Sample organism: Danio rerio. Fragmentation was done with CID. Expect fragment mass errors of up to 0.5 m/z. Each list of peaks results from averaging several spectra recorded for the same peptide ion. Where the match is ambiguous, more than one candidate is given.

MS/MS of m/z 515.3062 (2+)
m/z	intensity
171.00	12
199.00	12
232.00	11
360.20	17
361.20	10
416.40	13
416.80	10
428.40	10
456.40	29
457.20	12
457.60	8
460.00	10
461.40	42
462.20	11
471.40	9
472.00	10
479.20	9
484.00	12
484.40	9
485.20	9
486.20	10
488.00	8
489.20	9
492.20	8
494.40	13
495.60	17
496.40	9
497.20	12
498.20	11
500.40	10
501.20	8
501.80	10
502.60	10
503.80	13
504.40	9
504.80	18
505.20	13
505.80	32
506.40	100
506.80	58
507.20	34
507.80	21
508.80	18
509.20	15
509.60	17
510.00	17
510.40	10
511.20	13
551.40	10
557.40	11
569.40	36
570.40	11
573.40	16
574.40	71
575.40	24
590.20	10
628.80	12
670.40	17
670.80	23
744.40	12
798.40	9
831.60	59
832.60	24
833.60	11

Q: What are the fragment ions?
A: 360.20: y3, 461.40: y4, 574.40: y5, 744.40: y7, 831.60: y8, 456.40: b5, 569.40: b6, 670.40: b7, 551.40: b6-H2O, 506.40: parent-H2O(2+), 457.20: b5 isotope, 462.20: y4 isotope, 570.40: b6 isotope, 575.40: y5 isotope, 832.60: y8 isotope

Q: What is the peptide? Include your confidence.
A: VVSGILTQGR
ID confidence: 0.99